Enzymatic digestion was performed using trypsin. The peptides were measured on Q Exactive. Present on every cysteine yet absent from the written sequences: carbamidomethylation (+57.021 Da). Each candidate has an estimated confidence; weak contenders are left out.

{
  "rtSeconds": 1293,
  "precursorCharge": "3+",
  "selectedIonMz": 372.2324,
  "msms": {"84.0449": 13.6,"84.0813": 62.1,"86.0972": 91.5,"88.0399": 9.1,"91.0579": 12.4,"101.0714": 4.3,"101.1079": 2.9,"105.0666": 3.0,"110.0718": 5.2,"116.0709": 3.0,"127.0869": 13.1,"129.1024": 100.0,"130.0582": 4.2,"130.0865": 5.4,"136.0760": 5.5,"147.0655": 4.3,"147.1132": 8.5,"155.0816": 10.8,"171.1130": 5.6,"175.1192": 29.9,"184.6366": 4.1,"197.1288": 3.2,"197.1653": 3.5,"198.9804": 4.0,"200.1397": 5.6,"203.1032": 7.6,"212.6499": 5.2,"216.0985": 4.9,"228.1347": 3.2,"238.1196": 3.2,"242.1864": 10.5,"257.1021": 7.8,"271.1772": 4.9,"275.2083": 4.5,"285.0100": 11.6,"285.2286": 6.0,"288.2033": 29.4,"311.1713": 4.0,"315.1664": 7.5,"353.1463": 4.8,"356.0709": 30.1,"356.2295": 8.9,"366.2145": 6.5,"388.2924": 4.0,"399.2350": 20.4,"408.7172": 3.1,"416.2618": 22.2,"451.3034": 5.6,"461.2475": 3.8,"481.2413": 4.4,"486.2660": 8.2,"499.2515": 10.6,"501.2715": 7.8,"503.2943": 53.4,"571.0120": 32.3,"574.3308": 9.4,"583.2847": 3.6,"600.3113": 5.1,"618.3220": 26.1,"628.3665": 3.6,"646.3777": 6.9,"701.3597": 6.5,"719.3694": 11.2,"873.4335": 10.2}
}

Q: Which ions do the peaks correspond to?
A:
y(1)-H2O	129.1024
L/I immonium	86.0972
K-NH3 immonium	84.0813
E-H2O immonium	84.0449
b(2)	242.1864
b(3)	356.2295
y(1)	147.1132
y(5)	646.3777
b(4)-H2O	451.3034
y(1)-NH3	130.0865
y(2)	275.2083
y(3)	388.2924
y(5)-H2O	628.3665
K immonium	101.1079

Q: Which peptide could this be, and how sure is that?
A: LKNIEELKK (99%)
Probably co-isolated: LKGPTDSQIR (3+, m/z 372.21): y(1) 175.1192, y(2) 288.2033, y(3) 416.2618, y(4) 503.2943, y(5) 618.3220, y(6) 719.3694